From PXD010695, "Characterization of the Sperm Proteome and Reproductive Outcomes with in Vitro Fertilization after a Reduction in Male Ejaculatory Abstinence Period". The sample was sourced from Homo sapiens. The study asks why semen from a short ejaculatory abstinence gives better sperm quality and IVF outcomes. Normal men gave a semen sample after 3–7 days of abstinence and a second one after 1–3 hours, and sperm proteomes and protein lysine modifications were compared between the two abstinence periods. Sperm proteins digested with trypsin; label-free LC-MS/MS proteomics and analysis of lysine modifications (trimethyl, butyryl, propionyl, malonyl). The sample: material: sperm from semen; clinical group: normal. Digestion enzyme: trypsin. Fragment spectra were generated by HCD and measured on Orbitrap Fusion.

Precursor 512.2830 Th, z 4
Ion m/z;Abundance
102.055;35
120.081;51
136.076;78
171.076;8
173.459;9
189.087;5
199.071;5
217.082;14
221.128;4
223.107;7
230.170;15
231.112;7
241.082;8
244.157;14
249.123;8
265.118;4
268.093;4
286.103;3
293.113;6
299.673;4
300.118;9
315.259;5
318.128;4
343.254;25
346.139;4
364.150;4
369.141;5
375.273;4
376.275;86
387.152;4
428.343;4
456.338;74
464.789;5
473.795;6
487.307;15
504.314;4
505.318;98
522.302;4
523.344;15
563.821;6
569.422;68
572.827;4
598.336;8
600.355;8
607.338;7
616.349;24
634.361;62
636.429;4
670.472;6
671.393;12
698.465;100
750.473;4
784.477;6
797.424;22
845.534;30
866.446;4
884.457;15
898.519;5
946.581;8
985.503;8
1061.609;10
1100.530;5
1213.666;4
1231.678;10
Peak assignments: 376.28 [y1 +K(+229.16)] | 505.32 [y2 +E] | 634.36 [y3 +E] | 797.42 [y4 +Y] | 884.46 [y5 +S] | 985.50 [y6 +T] | 1100.53 [y7 +D] | 343.25 [b1 +(+229.16)-L] | 456.34 [b2 +L] | 569.42 [b3 +L] | 698.47 [b4 +E] | 845.53 [b5 +F] | 946.58 [b6 +T] | 1061.61 [b7 +D] | 487.31 [y2-18] | 244.16 [y2-18^2] | 616.35 [y3-18] | 866.45 [y5-18] | 1231.68 [b9-18] | 315.26 [a1] | 428.34 [a2] | 670.47 [a4] | 171.08 [internal TS-18] | 189.09 [internal TS] | 199.07 [internal TD-18] | 217.08 [internal TD] | 221.13 [internal FT-28] | 231.11 [internal FT-18] | 249.12 [internal FT] | 265.12 [internal YE-28] | 293.11 [internal YE] | 300.12 [internal TDT-18] | 318.13 [internal TDT] | 346.14 [internal FTD-18] | 364.15 [internal FTD] | 102.06 [imm E] | 120.08 [imm F] | 136.08 [imm Y] | 230.17 [cleaved tag]
Interpretation: (+229.16)-LLLEFTDTSYEEK(+229.16)
Match confidence: high, 99%
Mods: a TMT 6/10/11-plex tag on the N-terminus and a TMT 6/10/11-plex tag on K13 | Chemical formula: C88[13C]8H150N16[15N]2O30 | Matched intensity: 87% | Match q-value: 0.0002 | Measured neutral mass: 2045.103 Da